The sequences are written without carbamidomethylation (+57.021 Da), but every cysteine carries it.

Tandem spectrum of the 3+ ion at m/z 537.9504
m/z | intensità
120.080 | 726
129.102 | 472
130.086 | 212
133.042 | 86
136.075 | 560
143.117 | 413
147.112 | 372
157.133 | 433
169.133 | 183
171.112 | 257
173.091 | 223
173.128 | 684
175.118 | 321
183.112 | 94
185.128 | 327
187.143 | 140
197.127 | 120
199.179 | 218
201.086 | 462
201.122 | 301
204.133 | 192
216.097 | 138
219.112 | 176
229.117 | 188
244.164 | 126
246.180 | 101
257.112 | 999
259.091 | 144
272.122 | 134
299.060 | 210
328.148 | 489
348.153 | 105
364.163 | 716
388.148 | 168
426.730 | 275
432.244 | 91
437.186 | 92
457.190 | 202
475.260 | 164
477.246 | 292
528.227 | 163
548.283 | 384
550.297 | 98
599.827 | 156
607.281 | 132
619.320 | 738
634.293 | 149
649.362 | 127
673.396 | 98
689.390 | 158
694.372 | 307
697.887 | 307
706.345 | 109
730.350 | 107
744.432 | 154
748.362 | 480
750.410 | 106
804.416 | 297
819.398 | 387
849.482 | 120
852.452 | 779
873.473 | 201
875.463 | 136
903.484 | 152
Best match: LAEEFAVPSHVGEVK
ID confidence: fairly high, 90%
Chemical formula: C73H114N18O23
Precursor error: -0.7 ppm
Share of listed intensity explained: 23%
Backbone bonds with an ion: 5 of 14
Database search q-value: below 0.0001
From protein: Phosphopantothenate--cysteine ligase (PPCS, A0A671W681)
Observed mass: 1610.829 Da
Peaks accounted for: 852.452 is y8; 120.080 is imm F; 129.102 is y1-H2O; 157.133 is a2; 147.112 is y1; 185.128 is b2; 426.730 is y8++; 130.086 is y1-NH3; 607.281 is internal-PSHVGE; 348.153 is internal-EFA; 246.180 is y2; 432.244 is y4

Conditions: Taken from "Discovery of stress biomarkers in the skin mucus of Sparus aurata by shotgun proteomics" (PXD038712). Material from Sparus aurata was analysed. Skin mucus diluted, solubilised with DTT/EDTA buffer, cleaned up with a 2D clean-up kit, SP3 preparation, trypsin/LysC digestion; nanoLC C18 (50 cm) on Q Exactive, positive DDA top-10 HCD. Protein cleavage by trypsin. Acquired on Q Exactive.